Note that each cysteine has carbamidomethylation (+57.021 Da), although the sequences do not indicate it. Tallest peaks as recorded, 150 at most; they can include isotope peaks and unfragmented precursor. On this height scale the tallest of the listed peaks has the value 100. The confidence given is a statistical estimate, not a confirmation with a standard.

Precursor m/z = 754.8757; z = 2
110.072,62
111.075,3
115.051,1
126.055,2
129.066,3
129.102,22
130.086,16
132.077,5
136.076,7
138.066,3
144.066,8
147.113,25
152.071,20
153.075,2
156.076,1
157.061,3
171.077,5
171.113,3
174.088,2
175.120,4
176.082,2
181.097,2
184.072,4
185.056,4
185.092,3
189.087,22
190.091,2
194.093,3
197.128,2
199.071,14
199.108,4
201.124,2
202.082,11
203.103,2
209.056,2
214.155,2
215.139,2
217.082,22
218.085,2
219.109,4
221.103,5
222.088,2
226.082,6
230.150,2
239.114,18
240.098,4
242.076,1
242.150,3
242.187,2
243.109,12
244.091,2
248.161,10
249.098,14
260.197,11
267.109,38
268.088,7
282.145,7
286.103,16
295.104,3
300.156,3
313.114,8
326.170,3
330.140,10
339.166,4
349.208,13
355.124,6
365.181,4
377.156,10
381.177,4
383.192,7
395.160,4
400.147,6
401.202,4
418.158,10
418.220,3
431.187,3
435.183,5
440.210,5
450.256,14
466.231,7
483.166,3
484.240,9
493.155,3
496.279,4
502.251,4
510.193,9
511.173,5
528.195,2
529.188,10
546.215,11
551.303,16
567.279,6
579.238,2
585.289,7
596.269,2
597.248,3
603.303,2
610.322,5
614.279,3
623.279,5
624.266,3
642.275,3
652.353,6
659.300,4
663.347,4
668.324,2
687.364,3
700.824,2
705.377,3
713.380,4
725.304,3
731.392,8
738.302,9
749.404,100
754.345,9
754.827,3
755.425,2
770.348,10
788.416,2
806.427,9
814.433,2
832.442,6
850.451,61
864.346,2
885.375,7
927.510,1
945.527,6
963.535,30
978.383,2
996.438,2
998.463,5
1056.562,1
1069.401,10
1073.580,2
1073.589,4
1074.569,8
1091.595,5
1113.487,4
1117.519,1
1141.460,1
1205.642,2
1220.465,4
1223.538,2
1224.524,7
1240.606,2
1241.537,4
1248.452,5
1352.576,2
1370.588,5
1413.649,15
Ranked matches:
* DTSNQLTPTTTTKT: 99%
Molecular formula: C61H105N17O27; Calculated mass: 1507.7366 Da; Share of listed intensity explained: 45%; Bonds covered: 11 of 13; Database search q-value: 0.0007; Observed mass: 1507.737 Da; Order not shown by the fragments: D1-T2, K13-T14
Annotation:
171.113 → int(TP-CO)
174.088 → int(SN-CO)
181.097 → int(TP-H2O)
184.072 → int(SN-H2O)
185.092 → int(TT-H2O)
189.087 → a2
190.091 → a2 isotope
197.128 → int(LT-H2O)
199.071 → b2-H2O
199.108 → int(TP)
202.082 → int(SN)
203.103 → int(TT)
214.155 → int(QL-CO)
215.139 → int(LT)
217.082 → b2
218.085 → b2 isotope
230.150 → y2-H2O
242.150 → int(QL)
243.109 → int(NQ)
248.161 → y2
282.145 → int(TPT-H2O)
286.103 → b3-H2O
300.156 → int(TPT)
330.140 → int(SNQ)
349.208 → y3
400.147 → b4-H2O
401.202 → int(TPTT)
418.158 → b4
431.187 → int(TSNQ)
450.256 → y4
502.251 → int(PTTTT)
529.188 → b5-NH3
546.215 → b5
551.303 → y5
642.275 → b6-NH3
652.353 → y6
659.300 → b6
731.392 → y7-H2O
749.404 → y7
832.442 → y8-H2O
850.451 → y8
945.527 → y9-H2O
963.535 → y9
1073.589 → y10-H2O
1074.569 → y10-NH3
1091.595 → y10
1205.642 → y11

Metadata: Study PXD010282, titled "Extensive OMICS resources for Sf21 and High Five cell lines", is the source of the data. Species listed for the study: Spodoptera frugiperda and Trichoplusia ni. The protein sample was treated with trypsin for digestion. The peak lists were processed by MaxQuant, which moves fragments of known charge to their 1+ m/z.